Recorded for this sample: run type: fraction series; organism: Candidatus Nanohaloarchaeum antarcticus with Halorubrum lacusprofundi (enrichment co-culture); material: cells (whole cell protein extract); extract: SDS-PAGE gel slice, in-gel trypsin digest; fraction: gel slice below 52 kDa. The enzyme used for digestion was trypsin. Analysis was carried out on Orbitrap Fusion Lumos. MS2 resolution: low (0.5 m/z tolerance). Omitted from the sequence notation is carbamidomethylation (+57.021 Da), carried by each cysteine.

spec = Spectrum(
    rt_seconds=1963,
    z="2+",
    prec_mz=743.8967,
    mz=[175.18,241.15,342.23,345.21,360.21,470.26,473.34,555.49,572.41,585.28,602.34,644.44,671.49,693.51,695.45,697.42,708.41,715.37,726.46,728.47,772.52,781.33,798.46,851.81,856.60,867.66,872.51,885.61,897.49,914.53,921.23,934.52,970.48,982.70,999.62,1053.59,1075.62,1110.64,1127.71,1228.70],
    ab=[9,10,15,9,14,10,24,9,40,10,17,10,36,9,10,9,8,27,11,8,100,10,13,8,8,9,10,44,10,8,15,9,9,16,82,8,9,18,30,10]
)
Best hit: [Acetyl]-SETQNLTVVQAVR - 99%
Modifications: acetylation on the N-terminus
Calculated mass: 1485.7787 Da
Backbone bonds with an ion: 10 of 12
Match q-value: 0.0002
Residues the ladder does not order: S1-E2, A11-V12
Interpreted peaks: 175.18 y1 | 241.15 b2-H2O | 342.23 b3-H2O | 345.21 y3 | 360.21 b3 | 470.26 b4-H2O | 473.34 y4 | 555.49 y10-H2O++ or y5-NH3 | 572.41 y5 | 585.28 b5-NH3 | 602.34 b5 | 671.49 y6 | 697.42 b6-H2O | 715.37 b6 | 772.52 y7 | 798.46 b7-H2O | 867.66 y8-H2O | 885.61 y8 | 897.49 b8-H2O | 982.70 y9-NH3 | 999.62 y9 | 1110.64 y10-NH3 | 1127.71 y10 | 1228.70 y11